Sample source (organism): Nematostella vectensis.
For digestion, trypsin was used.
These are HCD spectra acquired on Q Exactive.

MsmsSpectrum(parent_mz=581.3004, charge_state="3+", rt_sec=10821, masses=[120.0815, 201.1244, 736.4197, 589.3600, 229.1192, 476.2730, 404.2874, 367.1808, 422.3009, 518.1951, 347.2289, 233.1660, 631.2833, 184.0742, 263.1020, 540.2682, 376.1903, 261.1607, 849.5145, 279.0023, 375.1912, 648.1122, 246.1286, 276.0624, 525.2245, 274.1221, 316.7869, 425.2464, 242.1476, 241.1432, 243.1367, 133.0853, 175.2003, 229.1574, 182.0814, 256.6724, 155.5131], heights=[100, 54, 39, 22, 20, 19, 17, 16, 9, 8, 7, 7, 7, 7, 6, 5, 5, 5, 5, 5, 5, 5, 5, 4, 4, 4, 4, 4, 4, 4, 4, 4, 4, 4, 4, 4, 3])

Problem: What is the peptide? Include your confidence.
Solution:
  DLEC[Carbamidomethyl]LFDIFLETVK [confident]

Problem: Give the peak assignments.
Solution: 347.2289 (y3), 476.2730 (y4), 589.3600 (y5), 736.4197 (y6), 849.5145 (y7), 229.1192 (b2), 518.1951 (b4), 631.2833 (b5), 229.1574 (y2-17), 201.1244 (a2), 233.1660 (int. LF-28), 243.1367 (int. LE), 246.1286 (int. C[Carbamidomethyl]L-28), 261.1607 (int. LF), 263.1020 (int. FD), 274.1221 (int. C[Carbamidomethyl]L), 376.1903 (int. LFD), 120.0815 (F immonium)